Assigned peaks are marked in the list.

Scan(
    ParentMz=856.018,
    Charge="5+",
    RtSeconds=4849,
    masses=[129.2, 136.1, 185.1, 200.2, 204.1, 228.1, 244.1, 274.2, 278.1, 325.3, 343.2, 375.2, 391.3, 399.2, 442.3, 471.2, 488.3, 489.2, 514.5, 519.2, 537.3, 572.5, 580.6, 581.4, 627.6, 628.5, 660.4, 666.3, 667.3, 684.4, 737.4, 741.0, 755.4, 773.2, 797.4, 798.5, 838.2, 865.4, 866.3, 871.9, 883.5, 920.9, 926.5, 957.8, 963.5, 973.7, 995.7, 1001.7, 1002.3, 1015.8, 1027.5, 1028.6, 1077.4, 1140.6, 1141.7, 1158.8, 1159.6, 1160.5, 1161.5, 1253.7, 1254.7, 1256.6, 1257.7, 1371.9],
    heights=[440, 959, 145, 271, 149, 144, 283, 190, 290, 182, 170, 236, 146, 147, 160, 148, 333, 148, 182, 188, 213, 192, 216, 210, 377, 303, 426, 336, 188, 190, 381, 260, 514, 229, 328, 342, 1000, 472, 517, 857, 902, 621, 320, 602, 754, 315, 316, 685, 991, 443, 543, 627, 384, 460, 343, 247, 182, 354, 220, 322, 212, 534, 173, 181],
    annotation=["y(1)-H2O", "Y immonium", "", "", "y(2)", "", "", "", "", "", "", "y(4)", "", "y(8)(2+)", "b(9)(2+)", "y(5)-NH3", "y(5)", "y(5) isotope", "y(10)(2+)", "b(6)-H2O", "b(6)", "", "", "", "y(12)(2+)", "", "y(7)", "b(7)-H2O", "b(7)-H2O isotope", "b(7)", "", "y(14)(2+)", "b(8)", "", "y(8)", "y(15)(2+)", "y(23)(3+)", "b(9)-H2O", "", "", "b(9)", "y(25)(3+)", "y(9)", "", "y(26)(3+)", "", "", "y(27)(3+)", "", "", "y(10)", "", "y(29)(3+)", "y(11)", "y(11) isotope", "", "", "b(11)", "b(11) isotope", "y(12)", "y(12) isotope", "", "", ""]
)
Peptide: EGAAHAFAQYNLDQFTPVKIEGYEDQVLITEHGDLGNGK picked at isotope +1 (prob. 65%); EGAAHAFAQYNLDQFTPVKIEGYEDQ(deam)VLITEHGDLGNGK (prob. 15%)
The 1 Da shift has two readings: isotope or deamidation.
Observed mass: 4275.054 Da (M+1 peak)

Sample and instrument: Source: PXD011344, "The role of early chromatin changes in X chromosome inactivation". Sampled organism(s): Mus musculus. Digested with trypsin. Acquired on Orbitrap Fusion with HCD. Fragments were measured at unit resolution, so match them within 0.5 m/z.